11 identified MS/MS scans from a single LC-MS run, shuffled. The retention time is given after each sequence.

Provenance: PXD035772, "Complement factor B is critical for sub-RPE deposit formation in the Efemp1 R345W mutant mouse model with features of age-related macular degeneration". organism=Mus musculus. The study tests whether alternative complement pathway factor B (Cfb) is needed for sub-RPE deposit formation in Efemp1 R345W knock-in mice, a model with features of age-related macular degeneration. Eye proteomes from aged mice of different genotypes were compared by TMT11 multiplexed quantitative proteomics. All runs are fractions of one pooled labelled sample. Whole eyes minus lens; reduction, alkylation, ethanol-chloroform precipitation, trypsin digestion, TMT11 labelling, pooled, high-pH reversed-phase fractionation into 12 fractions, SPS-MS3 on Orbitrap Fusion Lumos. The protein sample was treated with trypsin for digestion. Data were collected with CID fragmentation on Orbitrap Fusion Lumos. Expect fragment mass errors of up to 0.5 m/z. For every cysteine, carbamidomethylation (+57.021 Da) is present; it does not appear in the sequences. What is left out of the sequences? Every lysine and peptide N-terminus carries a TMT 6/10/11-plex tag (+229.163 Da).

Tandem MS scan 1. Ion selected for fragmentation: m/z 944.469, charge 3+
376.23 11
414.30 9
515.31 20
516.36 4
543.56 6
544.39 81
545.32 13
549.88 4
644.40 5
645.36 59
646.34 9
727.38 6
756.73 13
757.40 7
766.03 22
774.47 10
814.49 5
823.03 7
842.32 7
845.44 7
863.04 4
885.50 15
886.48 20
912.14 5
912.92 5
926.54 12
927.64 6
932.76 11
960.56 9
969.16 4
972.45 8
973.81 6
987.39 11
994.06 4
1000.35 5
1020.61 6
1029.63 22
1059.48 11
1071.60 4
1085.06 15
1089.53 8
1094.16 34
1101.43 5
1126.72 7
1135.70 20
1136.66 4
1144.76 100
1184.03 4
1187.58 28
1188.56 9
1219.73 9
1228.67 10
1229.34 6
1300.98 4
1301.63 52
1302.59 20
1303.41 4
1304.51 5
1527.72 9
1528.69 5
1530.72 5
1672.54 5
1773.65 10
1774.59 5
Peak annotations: y1 at 376.23, y3 at 544.39, y4 at 645.36, y5 at 774.47, y6 at 845.44, y7 at 960.56, y8 at 1089.53, y10 at 1304.51, y12 at 1530.72, y12 2+ at 766.03, y13 2+ at 823.03, y17 2+ at 973.81, b2 at 414.30, b3 at 515.31, b5 at 727.38, b6 at 814.49, b7 at 885.50, b8 at 972.45, b9 at 1059.48, b11 at 1187.58, b12 at 1301.63, b14 at 1527.72, b18 2+ at 994.06, b19 2+ at 1029.63, b20 2+ at 1094.16, b21 2+ at 1144.76, b23 2+ at 1228.67, y8-H2O at 1071.60, b16-H2O 2+ at 863.04, b19-H2O 2+ at 1020.61, b20-H2O 2+ at 1085.06, b21-H2O 2+ at 1135.70, b22-H2O 2+ at 1184.03, b23-H2O 2+ at 1219.73, b3 M+1 at 516.36, y3 M+1 at 545.32, y4 M+1 at 646.34, b11 M+1 at 1188.56, b12 M+1 at 1302.59, b14 M+1 at 1528.69
Top candidate: ALTPDSASSGANPESQEDAETPAK
Match probability: 99%
Other contenders: none close
Recorded at 90.3 min

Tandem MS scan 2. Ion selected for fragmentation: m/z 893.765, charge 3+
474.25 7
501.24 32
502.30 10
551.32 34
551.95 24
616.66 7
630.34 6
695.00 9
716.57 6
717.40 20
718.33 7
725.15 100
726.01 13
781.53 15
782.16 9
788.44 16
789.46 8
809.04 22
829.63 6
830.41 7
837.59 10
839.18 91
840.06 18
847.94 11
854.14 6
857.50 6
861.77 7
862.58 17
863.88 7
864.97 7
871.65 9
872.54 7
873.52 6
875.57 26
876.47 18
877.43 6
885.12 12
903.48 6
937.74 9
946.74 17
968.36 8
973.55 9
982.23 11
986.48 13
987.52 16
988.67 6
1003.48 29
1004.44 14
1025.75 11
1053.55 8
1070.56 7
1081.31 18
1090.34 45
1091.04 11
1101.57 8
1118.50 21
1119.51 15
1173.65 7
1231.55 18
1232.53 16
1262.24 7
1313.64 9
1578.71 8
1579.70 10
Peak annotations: y4 at 501.24, y5 at 630.34, y6 at 717.40, y7 at 788.44, y8 at 875.57, y9 at 1003.48, y10 at 1118.50, y11 at 1231.55, y14 at 1578.71, b7 at 1101.57, b7 2+ at 551.32, b10 2+ at 725.15, b12 2+ at 839.18, b14 2+ at 946.74, b15 2+ at 982.23, b16 2+ at 1025.75, b17 2+ at 1090.34, b6 or y9-NH3 at 986.48, y4 M+1 at 502.30, y6 M+1 at 718.33, y7 M+1 at 789.46, y8 M+1 at 876.47, y9 M+1 at 1004.44, y10 M+1 at 1119.51
Top candidate: RQPVFEDMTDIDQSASEPQTR
Match probability: 99%
Other contenders: none close
Recorded at 119.1 min

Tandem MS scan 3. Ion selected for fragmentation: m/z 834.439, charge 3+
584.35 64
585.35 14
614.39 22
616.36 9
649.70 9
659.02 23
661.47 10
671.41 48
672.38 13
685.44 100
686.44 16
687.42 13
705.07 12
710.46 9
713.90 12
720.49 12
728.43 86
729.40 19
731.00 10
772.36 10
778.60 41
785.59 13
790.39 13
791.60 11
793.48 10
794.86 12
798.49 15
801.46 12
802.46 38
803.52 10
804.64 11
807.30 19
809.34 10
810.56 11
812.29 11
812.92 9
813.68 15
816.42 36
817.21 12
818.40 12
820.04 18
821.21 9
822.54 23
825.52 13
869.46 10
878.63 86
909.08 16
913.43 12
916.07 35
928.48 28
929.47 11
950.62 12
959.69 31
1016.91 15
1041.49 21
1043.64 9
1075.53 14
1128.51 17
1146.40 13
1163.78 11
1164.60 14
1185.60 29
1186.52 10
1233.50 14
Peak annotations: y5 at 584.35, y6 at 671.41, y7 at 728.43, y9 at 928.48, y10 at 1075.53, y13 2+ at 659.02, y15 2+ at 731.00, y16 2+ at 794.86, y18 2+ at 909.08, b4 at 614.39, b5 at 685.44, b7 at 913.43, b8 at 1041.49, b9 at 1128.51, b10 at 1185.60, b13 2+ at 713.90, b17 2+ at 916.07, b18 2+ at 959.69, b20 2+ at 1043.64, b14-H2O 2+ at 778.60, b16-H2O 2+ at 878.63, y5 M+1 at 585.35, y6 M+1 at 672.38, b5 M+1 at 686.44, y7 M+1 at 729.40, y9 M+1 at 929.47, b10 M+1 at 1186.52
Top candidate: EALAAPMQSGPGSFTVGSPAQLR
Match probability: 99%
Other contenders: none close
Recorded at 166.4 min

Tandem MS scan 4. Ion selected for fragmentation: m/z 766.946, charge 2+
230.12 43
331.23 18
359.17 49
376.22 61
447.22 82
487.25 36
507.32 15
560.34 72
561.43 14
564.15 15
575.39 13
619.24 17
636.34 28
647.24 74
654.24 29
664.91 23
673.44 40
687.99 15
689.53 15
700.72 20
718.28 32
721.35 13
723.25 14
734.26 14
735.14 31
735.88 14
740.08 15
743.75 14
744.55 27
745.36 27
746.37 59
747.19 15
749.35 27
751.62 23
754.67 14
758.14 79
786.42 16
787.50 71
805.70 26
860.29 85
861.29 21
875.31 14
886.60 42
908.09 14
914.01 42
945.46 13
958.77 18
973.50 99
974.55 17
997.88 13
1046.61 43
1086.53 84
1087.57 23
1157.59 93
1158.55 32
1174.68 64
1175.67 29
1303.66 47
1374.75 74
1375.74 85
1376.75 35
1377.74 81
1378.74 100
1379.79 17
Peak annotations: y1 at 376.22, y2 at 447.22, y3 at 560.34, y4 at 673.44, y5 at 787.50, y6 at 886.60, y7 at 1046.61, y8 at 1174.68, b1 at 359.17, b2 at 487.25, b3 at 647.24, b4 at 746.37, b5 at 860.29, b6 at 973.50, b7 at 1086.53, b8 at 1157.59, a1 at 331.23, a3 at 619.24, a6 at 945.46, precursor-H2O 2+ at 758.14, y3 M+1 at 561.43, b4 M+1 at 747.19, b5 M+1 at 861.29, b6 M+1 at 974.55, b7 M+1 at 1087.57, b8 M+1 at 1158.55, y8 M+1 at 1175.67
Top candidate: EQCVNLLAK
Match probability: 99%
Other contenders: none close
Recorded at 119.4 min

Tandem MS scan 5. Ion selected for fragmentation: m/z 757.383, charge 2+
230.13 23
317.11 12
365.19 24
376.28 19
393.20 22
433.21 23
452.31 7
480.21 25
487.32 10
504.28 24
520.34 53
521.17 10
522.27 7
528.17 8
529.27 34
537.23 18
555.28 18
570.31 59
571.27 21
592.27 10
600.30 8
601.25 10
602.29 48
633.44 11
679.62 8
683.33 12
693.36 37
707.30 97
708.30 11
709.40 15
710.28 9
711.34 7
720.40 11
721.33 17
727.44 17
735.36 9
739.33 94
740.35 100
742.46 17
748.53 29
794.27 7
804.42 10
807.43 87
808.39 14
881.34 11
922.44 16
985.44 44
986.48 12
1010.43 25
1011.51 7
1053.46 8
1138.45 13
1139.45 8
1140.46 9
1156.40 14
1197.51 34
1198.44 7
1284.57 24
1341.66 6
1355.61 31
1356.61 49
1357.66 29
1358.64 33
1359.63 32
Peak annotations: y1 at 376.28, y2 at 504.28, y3 at 633.44, y4 at 720.40, y5 at 807.43, y6 at 922.44, y7 at 1053.46, y8 at 1140.46, b4 at 592.27, b5 at 707.30, b6 at 794.27, b7 at 881.34, b8 at 1010.43, b9 at 1138.45, y2-NH3 at 487.32, a3 at 433.21, precursor-H2O 2+ at 748.53, b5 M+1 at 708.30, y5 M+1 at 808.39, b8 M+1 at 1011.51, b9 M+1 at 1139.45
Top candidate: GSSMDSSEQK
Match probability: 98%
Other contenders: none close
Recorded at 21.6 min

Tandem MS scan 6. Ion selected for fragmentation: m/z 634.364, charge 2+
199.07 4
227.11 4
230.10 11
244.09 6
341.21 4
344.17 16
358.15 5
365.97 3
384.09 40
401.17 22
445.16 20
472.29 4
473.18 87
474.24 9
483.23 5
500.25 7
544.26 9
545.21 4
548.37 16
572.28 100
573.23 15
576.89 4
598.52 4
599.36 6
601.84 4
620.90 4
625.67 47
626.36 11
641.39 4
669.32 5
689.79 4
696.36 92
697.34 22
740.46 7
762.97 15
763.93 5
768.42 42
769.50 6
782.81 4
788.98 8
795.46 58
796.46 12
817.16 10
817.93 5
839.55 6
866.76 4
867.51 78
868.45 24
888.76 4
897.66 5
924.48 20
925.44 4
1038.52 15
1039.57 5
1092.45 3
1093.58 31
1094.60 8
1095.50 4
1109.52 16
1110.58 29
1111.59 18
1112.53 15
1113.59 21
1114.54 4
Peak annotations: y3 at 401.17, y4 at 500.25, y5 at 599.36, y6 at 696.36, y7 at 795.46, y8 at 924.48, b1 at 344.17, b2 at 473.18, b3 at 572.28, b4 at 669.32, b5 at 768.42, b6 at 867.51, b8 at 1093.58, y4-NH3 at 483.23, a2 at 445.16, a3 at 544.26, a4 at 641.39, a5 at 740.46, a6 at 839.55, precursor-H2O 2+ at 625.67, b2 M+1 at 474.24, b3 M+1 at 573.23, y6 M+1 at 697.34, b5 M+1 at 769.50, y7 M+1 at 796.46, b6 M+1 at 868.45, y8 M+1 at 925.44, b8 M+1 at 1094.60
Top candidate: NEVPVVPER
Match probability: 99%
Other contenders: none close
Recorded at 68.1 min

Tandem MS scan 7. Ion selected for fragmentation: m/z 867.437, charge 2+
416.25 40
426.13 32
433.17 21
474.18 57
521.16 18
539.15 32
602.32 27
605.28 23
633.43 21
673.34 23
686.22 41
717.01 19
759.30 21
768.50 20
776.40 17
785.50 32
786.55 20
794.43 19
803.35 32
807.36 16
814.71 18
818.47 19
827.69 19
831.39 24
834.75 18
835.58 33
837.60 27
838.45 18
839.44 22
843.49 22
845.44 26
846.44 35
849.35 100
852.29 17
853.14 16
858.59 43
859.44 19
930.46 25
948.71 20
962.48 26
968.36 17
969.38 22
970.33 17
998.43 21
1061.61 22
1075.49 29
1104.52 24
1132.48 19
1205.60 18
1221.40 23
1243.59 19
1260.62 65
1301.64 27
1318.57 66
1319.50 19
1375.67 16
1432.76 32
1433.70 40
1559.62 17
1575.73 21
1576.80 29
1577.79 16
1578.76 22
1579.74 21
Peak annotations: y3 at 416.25, y7 at 843.49, y8 at 930.46, y9 at 1061.61, y10 at 1132.48, y11 at 1260.62, y12 at 1375.67, b2 at 474.18, b3 at 602.32, b4 at 673.34, b7 at 962.48, b8 at 1075.49, b10 at 1318.57, b12 at 1559.62, y11-NH3 at 1243.59, b10-NH3 at 1301.64, a5 at 776.40, precursor-H2O 2+ at 858.59, b10 M+1 at 1319.50
Top candidate: EDQAMSAIQDLQR
Match probability: 99%
Other contenders: none close
Recorded at 129.2 min

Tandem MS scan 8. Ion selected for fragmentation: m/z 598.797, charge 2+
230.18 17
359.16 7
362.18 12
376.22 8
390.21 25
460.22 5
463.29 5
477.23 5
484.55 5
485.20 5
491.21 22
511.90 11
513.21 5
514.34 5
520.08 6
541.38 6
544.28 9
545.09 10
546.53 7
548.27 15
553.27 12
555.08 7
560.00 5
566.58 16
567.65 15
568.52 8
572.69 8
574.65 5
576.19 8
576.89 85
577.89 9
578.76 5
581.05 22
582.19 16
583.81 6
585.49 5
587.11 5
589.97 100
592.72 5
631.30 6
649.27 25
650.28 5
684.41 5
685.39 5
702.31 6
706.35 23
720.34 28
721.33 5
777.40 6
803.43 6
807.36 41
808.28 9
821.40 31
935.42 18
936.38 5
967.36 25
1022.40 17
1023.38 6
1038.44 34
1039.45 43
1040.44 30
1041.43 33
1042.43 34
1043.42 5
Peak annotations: y3 at 376.22, y4 at 477.23, y7 at 706.35, y8 at 807.36, b1 at 390.21, b2 at 491.21, b5 at 720.34, b6 at 821.40, b7 at 935.42, b8 at 1022.40, y3-NH3 at 359.16, y4-NH3 at 460.22, y4-H2O 2+ at 230.18, b5-H2O at 702.31, b6-H2O at 803.43, a1 at 362.18, a2 at 463.29, b3 or y5 at 548.27, y6 or b4 at 649.27, precursor-H2O 2+ at 589.97, b5 M+1 at 721.33, y8 M+1 at 808.28, b7 M+1 at 936.38, b8 M+1 at 1023.38
Top candidate: CTGTATNSR
Match probability: 99%
Other contenders: none close
Recorded at 9.1 min

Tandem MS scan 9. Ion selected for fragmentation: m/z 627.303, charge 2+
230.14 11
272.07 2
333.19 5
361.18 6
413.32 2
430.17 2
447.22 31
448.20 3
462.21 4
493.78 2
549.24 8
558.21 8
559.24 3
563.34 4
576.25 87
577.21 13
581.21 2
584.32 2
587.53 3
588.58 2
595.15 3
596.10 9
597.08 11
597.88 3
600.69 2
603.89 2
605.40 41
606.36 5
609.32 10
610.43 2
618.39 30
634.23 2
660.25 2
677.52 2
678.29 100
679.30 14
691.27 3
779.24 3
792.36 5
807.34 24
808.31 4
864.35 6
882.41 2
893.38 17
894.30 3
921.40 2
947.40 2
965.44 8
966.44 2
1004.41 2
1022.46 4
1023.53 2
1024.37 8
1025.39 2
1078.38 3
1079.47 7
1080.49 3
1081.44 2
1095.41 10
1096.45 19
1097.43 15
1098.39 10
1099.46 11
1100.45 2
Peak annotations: y5 at 447.22, y6 at 576.25, y7 at 691.27, y8 at 792.36, y9 at 893.38, b1 at 361.18, b2 at 462.21, b3 at 563.34, b4 at 678.29, b5 at 807.34, b6 at 864.35, b7 at 965.44, b8 at 1022.46, b9 at 1079.47, y3-NH3 at 272.07, y5-NH3 at 430.17, y6-H2O at 558.21, b4-H2O at 660.25, b7-H2O at 947.40, b8-H2O at 1004.41, a1 at 333.19, precursor-H2O 2+ at 618.39, y5 M+1 at 448.20, y6 M+1 at 577.21, b4 M+1 at 679.30, b5 M+1 at 808.31, y9 M+1 at 894.30, b7 M+1 at 966.44, b8 M+1 at 1023.53, b9 M+1 at 1080.49
Top candidate: MTTDEGTGGR
Match probability: 99%
Other contenders: none close
Recorded at 17.3 min

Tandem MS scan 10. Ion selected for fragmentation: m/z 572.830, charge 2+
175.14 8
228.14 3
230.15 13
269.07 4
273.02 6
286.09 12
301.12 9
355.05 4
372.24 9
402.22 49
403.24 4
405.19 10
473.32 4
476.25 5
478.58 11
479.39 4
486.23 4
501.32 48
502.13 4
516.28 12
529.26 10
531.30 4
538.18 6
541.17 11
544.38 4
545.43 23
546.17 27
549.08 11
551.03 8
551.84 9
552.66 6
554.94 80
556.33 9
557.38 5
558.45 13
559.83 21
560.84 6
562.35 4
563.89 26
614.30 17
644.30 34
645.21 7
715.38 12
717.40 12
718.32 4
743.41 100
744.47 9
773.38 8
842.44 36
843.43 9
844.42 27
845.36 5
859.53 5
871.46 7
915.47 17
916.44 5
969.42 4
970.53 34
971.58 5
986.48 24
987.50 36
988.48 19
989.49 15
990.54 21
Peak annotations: y1 at 175.14, y3 at 402.22, y4 at 531.30, y5 at 644.30, y6 at 773.38, y7 at 844.42, b1 at 301.12, b2 at 372.24, b3 at 501.32, b4 at 614.30, b5 at 743.41, b6 at 842.44, b7 at 970.53, y2-NH3 at 286.09, a3 at 473.32, a5 at 715.38, precursor-H2O 2+ at 563.89, y3 M+1 at 403.24, b3 M+1 at 502.13, y5 M+1 at 645.21, b5 M+1 at 744.47, b6 M+1 at 843.43, y7 M+1 at 845.36, b7 M+1 at 971.58
Top candidate: AAELEVQR
Match probability: 99%
Other contenders: none close
Recorded at 47.6 min

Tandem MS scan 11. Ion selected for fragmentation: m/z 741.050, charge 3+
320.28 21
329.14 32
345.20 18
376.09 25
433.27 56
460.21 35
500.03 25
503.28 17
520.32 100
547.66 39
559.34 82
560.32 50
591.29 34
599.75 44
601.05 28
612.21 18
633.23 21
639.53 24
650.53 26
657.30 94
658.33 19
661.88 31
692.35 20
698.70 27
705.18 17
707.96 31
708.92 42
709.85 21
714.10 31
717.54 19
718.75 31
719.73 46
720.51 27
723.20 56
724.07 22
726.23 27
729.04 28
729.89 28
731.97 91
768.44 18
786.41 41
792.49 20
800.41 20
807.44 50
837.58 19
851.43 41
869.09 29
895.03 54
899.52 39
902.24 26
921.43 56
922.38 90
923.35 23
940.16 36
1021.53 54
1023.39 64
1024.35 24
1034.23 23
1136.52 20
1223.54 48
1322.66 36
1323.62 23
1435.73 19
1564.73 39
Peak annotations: y2 at 433.27, y3 at 520.32, y4 2+ at 329.14, y5 at 786.41, y6 at 899.52, y7 2+ at 500.03, y9 2+ at 599.75, y11 2+ at 707.96, b1 at 345.20, b3 at 591.29, b4 at 692.35, b5 at 807.44, b7 at 1023.39, b8 2+ at 547.66, b9 at 1223.54, b9 2+ at 612.21, b10 at 1322.66, b10 2+ at 661.88, b11 at 1435.73, b11 2+ at 718.75, b12 at 1564.73, b13 2+ at 851.43, b14 2+ at 895.03, y3-NH3 at 503.28, y5-H2O at 768.44, y4 or y10 2+ at 657.30, b7 M+1 at 1024.35, b10 M+1 at 1323.62
Top candidate: DFVTDTDAEVLEHSGK
Match probability: 99%
Other contenders: none close
Recorded at 139.1 min